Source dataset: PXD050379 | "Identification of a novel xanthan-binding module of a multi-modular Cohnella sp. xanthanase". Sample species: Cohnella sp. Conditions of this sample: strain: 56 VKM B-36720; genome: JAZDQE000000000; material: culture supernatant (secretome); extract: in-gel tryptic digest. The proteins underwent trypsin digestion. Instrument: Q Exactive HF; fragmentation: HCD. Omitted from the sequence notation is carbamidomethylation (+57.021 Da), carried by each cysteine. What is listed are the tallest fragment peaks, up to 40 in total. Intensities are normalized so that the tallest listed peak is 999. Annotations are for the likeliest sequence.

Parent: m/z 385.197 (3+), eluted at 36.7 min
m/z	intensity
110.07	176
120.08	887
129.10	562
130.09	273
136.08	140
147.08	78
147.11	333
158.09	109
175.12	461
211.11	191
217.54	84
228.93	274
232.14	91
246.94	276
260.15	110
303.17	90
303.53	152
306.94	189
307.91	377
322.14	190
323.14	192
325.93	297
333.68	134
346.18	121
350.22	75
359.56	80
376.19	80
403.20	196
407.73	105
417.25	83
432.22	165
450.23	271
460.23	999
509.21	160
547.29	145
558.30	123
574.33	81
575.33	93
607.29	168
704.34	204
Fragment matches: 120.08: imm(F); 147.08: a2; 158.09: y1-NH3; 175.12: y1; 232.14: y2; 303.17: b3; 346.18: y3; 376.19: b7++; 403.20: y4; 432.22: b4-H2O; 450.23: b4; 460.23: y5; 547.29: b5; 607.29: y6; 704.34: y7
Proposed sequence: SSKFPFGGNGR (0.99)
Mods: none; Calculated mass: 1152.5676 Da; Explained intensity: 46%; Backbone bonds with an ion: 8 of 10; Measured neutral mass: 1152.569 Da